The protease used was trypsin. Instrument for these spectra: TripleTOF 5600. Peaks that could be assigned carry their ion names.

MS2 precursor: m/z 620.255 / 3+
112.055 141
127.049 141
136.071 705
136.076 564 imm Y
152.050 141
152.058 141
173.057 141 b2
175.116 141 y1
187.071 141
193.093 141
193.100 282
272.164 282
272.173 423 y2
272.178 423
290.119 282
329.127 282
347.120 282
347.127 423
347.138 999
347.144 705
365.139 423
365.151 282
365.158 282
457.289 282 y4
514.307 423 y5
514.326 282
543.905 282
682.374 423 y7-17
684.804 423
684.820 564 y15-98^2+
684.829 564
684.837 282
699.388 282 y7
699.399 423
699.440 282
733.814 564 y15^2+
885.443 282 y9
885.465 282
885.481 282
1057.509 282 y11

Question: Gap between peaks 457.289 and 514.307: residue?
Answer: gap=57.018; residue=glycine (G); residue mass=57.021

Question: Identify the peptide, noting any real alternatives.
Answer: GDGYGGS(+79.97)QGDGEGQGGKPR 99%

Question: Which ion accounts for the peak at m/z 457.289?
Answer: m/z 457.289 is labelled y4, which refers to the last 4 residues (GKPR), charge 1+.